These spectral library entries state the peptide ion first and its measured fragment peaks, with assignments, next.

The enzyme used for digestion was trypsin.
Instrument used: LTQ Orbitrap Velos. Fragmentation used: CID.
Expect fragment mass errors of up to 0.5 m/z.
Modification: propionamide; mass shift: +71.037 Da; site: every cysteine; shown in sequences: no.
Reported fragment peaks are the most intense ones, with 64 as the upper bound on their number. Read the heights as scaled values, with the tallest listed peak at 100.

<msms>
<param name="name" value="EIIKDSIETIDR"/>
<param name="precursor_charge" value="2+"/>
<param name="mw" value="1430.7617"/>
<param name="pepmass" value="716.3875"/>
<mass_to_charge>487.27 488.24 504.25 538.90 570.64 581.24 586.51 588.32 589.35 595.46 599.43 600.39 608.99 609.95 633.42 634.38 650.18 651.72 654.10 654.98 657.53 668.51 676.25 679.59 681.72 686.29 690.08 697.50 698.56 699.52 703.57 704.65 707.48 708.40 746.43 774.48 815.57 819.62 826.44 833.45 834.43 843.49 861.75 900.70 901.57 910.46 926.55 927.45 928.55 944.52 945.46 948.48 949.46 974.65 975.54 999.54 1076.59 1077.54 1103.49 1189.64 1190.74 1205.63 1240.61 1257.59</mass_to_charge>
<i>17 4 6 13 2 4 2 5 2 20 3 3 8 3 6 2 2 4 5 2 3 2 2 2 4 4 2 4 17 4 3 4 100 3 4 3 2 2 3 14 6 2 4 3 2 2 4 8 4 6 3 32 13 6 2 2 11 5 2 2 2 2 2 4</i>
<annotation>"y4-NH3" "y4-NH3 iso1" "y4" "y9^2" "" "" "" "" "" "y10^2" "b5" "" "" "" "y5" "y5 iso1" "" "" "" "" "" "" "" "" "" "" "" "" "" "" "" "" "p-H2O^2" "" "y6" "" "" "" "" "y7" "y7 iso1" "" "" "" "" "b8-H2O" "" "" "b8" "" "" "y8" "y8 iso1" "" "" "" "y9" "y9 iso1" "" "y10" "" "" "b11-NH3" "b11"</annotation>
</msms>
Certainty: 99%

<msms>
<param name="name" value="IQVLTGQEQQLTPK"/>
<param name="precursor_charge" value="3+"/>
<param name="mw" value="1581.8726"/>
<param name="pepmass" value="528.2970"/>
<mass_to_charge>244.13 341.31 345.20 365.30 415.33 416.35 425.57 443.48 449.81 454.32 469.05 484.46 492.06 493.10 495.38 496.49 499.33 500.26 501.99 505.45 506.57 507.59 509.50 510.31 511.21 513.97 514.81 516.24 517.15 519.05 519.90 554.49 555.38 556.42 563.36 565.46 571.34 586.45 587.38 603.33 610.74 611.92 617.50 619.90 628.21 641.56 652.71 661.49 662.49 669.03 670.37 671.24 677.82 678.45 690.75 691.53 714.42 716.41 721.35 729.55 734.72 735.57 739.63 829.62</mass_to_charge>
<i>32 8 54 14 10 8 11 12 10 20 13 10 9 14 8 15 10 8 9 11 18 8 12 32 24 10 15 62 9 97 25 8 22 11 33 11 9 14 9 16 9 9 52 100 9 51 8 29 28 11 91 26 34 14 23 20 14 13 10 9 23 12 9 20</i>
<annotation>"y2" "b3" "y3" "" "" "" "" "" "" "b4" "" "" "" "" "" "" "b9^2" "" "" "" "" "" "" "" "" "" "y9^2" "" "" "" "" "" "b5" "" "b10^2" "y10^2" "" "y5" "" "" "" "" "" "b11^2" "" "" "" "" "" "" "b12^2" "" "" "" "" "" "y6" "" "" "" "" "" "" ""</annotation>
</msms>
Certainty: 99%